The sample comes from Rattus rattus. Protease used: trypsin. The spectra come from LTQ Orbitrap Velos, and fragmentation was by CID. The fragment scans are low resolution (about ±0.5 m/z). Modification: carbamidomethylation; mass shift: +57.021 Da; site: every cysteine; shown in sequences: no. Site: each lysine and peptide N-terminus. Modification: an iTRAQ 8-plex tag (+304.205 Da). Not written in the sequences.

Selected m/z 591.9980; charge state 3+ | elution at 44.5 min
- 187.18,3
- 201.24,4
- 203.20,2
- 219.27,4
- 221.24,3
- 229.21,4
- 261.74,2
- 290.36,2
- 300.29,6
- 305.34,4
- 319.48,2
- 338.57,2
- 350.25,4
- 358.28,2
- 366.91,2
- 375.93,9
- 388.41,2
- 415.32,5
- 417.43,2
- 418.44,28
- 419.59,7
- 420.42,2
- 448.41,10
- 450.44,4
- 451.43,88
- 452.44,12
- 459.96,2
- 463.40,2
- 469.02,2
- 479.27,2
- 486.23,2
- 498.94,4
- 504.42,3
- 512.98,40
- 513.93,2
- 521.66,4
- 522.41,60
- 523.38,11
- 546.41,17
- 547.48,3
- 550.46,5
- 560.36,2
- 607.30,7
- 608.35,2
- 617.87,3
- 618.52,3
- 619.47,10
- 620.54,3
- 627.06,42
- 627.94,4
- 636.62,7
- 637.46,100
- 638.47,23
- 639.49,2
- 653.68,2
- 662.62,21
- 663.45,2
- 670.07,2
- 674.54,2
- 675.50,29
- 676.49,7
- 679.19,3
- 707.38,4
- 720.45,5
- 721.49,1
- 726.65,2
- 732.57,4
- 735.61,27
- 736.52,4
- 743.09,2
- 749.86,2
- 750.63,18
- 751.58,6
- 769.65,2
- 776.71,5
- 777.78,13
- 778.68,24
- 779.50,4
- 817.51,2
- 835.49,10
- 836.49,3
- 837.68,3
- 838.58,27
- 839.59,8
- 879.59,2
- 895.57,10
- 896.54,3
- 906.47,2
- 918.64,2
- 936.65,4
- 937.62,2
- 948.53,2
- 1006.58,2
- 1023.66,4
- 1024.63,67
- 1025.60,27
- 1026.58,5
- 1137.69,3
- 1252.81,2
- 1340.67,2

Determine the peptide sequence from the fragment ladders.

In neutral form, the 3+ precursor at m/z 591.9980 has a mass of 1772.972 Da.

The y series is read from the C-terminus and starts from water plus a proton (19.018):
y1 451.43: +432.41 = K(+304.21)
y2 522.41: +70.98 = A
y3 637.46: +115.05 = D
y4 750.63: +113.17 = L/I
y5 879.59: +128.96 = E
y6 936.65: +57.06 = G
From the final y ion to the full peptide (MH+): 837.33 = a gap, perhaps K(+304.21) + T, after taking off the terminal +304.21

From the N-terminus, the b series, with one proton (1.007) as its origin:
b1 418.44: +417.43 = L/I with the terminal +304.21
b2 546.41: +127.97 = Q
b3 675.50: +129.09 = E
b4 838.58: +163.08 = Y
b5 895.57: +56.99 = G
b6 1024.63: +129.06 = E
b7 1137.69: +113.06 = L/I
b8 1252.81: +115.12 = D
MH+ less water exceeds the last b ion by 503.16, corresponding to a gap, perhaps A + K(+304.21)

matched_peptide = IQEYGELDAK; calculated_mass = 1772.977 Da. The ladders do not distinguish L from I.

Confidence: firm, 99%
Fragment assignments:
637.46: y(3)
451.43: y(1)
1024.63: b(6)
522.41: y(2)
627.06: b(8)++
512.98: b(6)++
675.50: b(3)
418.44: b(1)
1025.60: b(6) isotope
838.58: b(4)
638.47: y(3) isotope
662.62: b(9)++
750.63: y(4)
546.41: b(2)
452.44: y(1) isotope
523.38: y(2) isotope
448.41: b(5)++
895.57: b(5)
619.47: y(3)-H2O
375.93: y(4)++
839.59: b(4) isotope
419.59: b(1) isotope
676.49: b(3) isotope
751.58: y(4) isotope
550.46: y(7)++
936.65: y(6)
732.57: y(4)-H2O
617.87: b(8)-H2O++
547.48: b(2) isotope
679.19: y(9)++
1137.69: b(7)
896.54: b(5) isotope
1252.81: b(8)
469.02: y(6)++
879.59: y(5)
937.62: y(6) isotope